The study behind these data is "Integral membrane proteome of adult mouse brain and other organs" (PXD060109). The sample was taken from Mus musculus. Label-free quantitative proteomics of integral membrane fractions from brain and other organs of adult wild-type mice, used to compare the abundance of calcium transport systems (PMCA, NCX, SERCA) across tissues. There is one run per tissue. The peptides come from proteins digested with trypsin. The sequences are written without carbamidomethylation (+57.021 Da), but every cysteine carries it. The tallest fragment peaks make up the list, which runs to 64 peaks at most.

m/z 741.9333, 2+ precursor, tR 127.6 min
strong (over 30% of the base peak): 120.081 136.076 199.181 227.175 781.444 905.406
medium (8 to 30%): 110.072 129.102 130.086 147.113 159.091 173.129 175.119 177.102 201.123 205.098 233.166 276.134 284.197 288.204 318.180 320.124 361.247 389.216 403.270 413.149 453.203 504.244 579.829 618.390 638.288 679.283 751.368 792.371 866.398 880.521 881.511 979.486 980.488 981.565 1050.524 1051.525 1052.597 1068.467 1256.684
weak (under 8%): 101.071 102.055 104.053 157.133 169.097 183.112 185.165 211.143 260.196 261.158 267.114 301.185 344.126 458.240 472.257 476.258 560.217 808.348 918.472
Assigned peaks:
* 147.113 = y1+ +K
* 260.196 = y2+ +L
* 361.247 = y3+ +T
* 618.390 = y6+ +GTV
* 781.444 = y7+ +Y
* 880.521 = y8+ +V
* 981.565 = y9+ +T
* 1052.597 = y10+ +A
* 1256.684 = y12+ +GF
* 227.175 = b2+ +LL
* 284.197 = b3+ +G
* 129.102 = y1-H2O+
* 130.086 = y1-NH3+
* 199.181 = a2+
* 173.129 = internal-TV-CO
* 177.102 = internal-GF-CO
* 183.112 = internal-TV-H2O
* 201.123 = internal-TV
* 205.098 = internal-GF
* 276.134 = internal-GFA
* 318.180 = internal-LGF
* 389.216 = internal-LGFA
* 120.081 = immonium F
* 136.076 = immonium Y
Matches:
1. LLGFATVYGTVTLK	0.99
Elemental formula: C71H115N15O19 | Calculated mass: 1481.8494 Da | Error: +1.8 ppm | Explained intensity: 57% | Backbone bonds with an ion: 10 of 13 | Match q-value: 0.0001 | Order not fixed by the main ion series: G9-V11